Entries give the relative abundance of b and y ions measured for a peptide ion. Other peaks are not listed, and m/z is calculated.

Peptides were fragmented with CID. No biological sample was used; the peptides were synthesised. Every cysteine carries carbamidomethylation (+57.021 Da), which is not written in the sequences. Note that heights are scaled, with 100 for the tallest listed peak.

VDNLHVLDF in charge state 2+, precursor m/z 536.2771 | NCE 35
166.086 21 y1
215.103 9 b2
281.113 57 y2
290.148 1 b5++
329.146 4 b3
339.682 1 b6++
372.208 1 y6++
394.197 5 y3
396.224 3 b7++
429.229 1 y7++
442.230 2 b4
453.738 57 b8++
486.743 1 y8++
493.266 7 y4
579.289 15 b5
630.325 12 y5
678.357 21 b6
743.409 5 y6
791.441 100 b7
857.452 23 y7
906.468 76 b8
972.479 9 y8

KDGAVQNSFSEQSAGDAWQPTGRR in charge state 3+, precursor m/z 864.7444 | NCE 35
244.129 1 b2
293.675 2 y5++
300.161 1 b6++
301.151 1 b3
331.220 1 y2
357.182 4 b7++
372.188 2 b4
388.242 1 y3
400.698 1 b8++
450.744 2 y7++
471.256 6 b5
474.233 1 b9++
486.262 59 y8++
489.289 1 y4
572.286 2 y10++
582.270 2 b11++
586.342 6 y5
599.315 4 b6
607.805 3 y11++
646.299 2 b12++
651.321 4 y12++
713.358 4 b7
714.401 3 y6
715.350 12 y13++
725.334 1 b14++
779.871 5 y14++
800.390 8 b8
811.358 5 b16++
823.388 16 y15++
896.922 17 y16++
900.480 1 y7
940.438 26 y17++
947.458 2 b9
971.517 15 y8
997.459 41 y18++
1034.490 1 b10
1061.489 50 y19++
1086.544 1 y9
1102.996 5 b21++
1111.023 45 y20++
1131.506 1 b22++
1143.565 1 y10
1146.541 10 y21++
1163.533 4 b11
1175.052 80 y22++
1209.557 5 b23++
1214.603 2 y11
1232.565 100 y23++
1291.591 2 b12
1301.635 1 y12
1378.623 1 b13
1429.693 1 y13
1449.661 1 b14
1506.682 1 b15
1558.736 1 y14
1621.709 12 b16
1645.768 1 y15
1692.746 1 b17
1878.825 1 b18
1879.868 1 y17

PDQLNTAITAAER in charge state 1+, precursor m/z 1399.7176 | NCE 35
446.236 1 y4
454.230 1 b4
547.283 1 y5
568.273 2 b5
660.367 1 y6
669.320 1 b6
731.405 2 y7
740.357 1 b7
832.452 3 y8
853.441 1 b8
946.495 2 y9
954.489 1 b9
1025.526 1 b10
1059.579 2 y10
1096.563 1 b11
1187.638 100 y11
1225.606 2 b12
1302.665 2 y12

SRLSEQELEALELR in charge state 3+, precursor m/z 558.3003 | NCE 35
175.119 7 y1
179.116 1 b3++
209.126 1 y3++
244.140 4 b2
265.668 2 y4++
288.203 32 y2
301.187 5 y5++
351.182 5 b6++
357.224 2 b3
365.708 4 y6++
415.704 28 b7++
417.246 94 y3
422.250 14 y7++
444.257 21 b4
472.246 95 b8++
486.772 13 y8++
530.330 82 y4
536.767 88 b9++
550.801 8 y9++
572.286 100 b10++
573.299 17 b5
601.367 79 y5
615.322 10 y10++
628.828 96 b11++
658.838 3 y11++
693.349 65 b12++
701.358 6 b6
715.380 8 y12++
730.409 66 y6
749.891 48 b13++
793.431 2 y13++
830.400 21 b7
843.493 10 y7
943.484 13 b8
972.536 6 y8
1072.527 3 b9
1143.564 5 b10
1256.648 1 b11
1316.669 1 y11

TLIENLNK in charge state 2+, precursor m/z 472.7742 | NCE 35
147.113 1 y1
215.139 29 b2
261.156 3 y2
309.166 1 y5++
328.223 6 b3
365.708 7 y6++
374.240 1 y3
422.250 1 y7++
457.266 3 b4
488.283 5 y4
571.309 1 b5
617.325 26 y5
684.393 2 b6
730.409 100 y6
798.436 1 b7
843.493 1 y7

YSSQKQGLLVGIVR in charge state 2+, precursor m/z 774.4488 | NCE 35
251.103 5 b2
274.187 5 y2
338.135 1 b3
385.268 1 y7++
387.271 3 y3
390.188 1 b7++
444.293 38 y4
466.193 8 b4
477.808 1 y9++
541.856 7 y10++
543.361 24 y5
552.806 1 b10++
581.317 1 b11++
594.288 10 b5
605.885 5 y11++
649.401 31 y12++
656.445 35 y6
687.393 3 b13++
692.917 18 y13++
722.347 23 b6
769.529 6 y7
779.368 1 b7
826.551 92 y8
892.452 9 b8
954.609 100 y9
1005.536 8 b9
1082.704 29 y10
1104.605 16 b10
1161.626 3 b11
1210.763 4 y11
1274.710 5 b12
1297.795 2 y12
1373.779 6 b13
1384.827 1 y13

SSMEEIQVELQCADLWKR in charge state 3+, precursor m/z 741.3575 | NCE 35
245.150 1 y3++
301.692 1 y4++
303.214 1 y2
306.112 1 b3
359.206 2 y5++
394.724 1 y6++
435.154 7 b4
474.740 3 y7++
489.293 1 y3
538.769 3 y8++
564.197 8 b5
595.311 6 y9++
602.377 6 y4
659.832 18 y10++
677.281 25 b6
709.366 42 y11++
717.404 6 y5
773.396 69 y12++
788.441 3 y6
805.340 4 b7
829.938 75 y13++
894.459 100 y14++
904.408 5 b8
948.472 2 y7
1033.451 2 b9
1068.017 3 y17++
1076.531 1 y8
1146.535 1 b10
1189.615 1 y9
1274.593 1 b11
1318.657 1 y10
1620.688 1 b14

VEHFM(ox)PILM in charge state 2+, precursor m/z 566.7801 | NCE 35
229.118 1 b2
263.142 26 y2
330.644 1 b5++
366.177 2 b3
376.226 1 y3
379.171 1 b6++
435.713 23 b7++
473.279 18 y4
492.255 100 b8++
513.246 4 b4
517.246 1 y8++
620.315 3 y5
660.281 20 b5
757.334 1 b6
767.383 2 y6
870.418 48 b7
904.442 1 y7
983.502 45 b8
1033.484 1 y8

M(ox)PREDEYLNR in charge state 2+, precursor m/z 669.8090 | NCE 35
245.095 1 b2
289.162 4 y2
323.137 1 b5++
387.658 1 b6++
401.197 3 b3
402.246 6 y3
405.193 1 y6++
469.190 2 b7++
469.714 2 y7++
525.732 2 b8++
530.239 6 b4
547.765 37 y8++
565.309 57 y4
582.753 10 b9++
596.291 12 y9++
645.266 78 b5
694.352 100 y5
774.309 38 b6
809.379 12 y6
937.372 14 b7
938.421 22 y7
1050.456 17 b8
1094.522 1 y8
1164.499 18 b9
1191.575 1 y9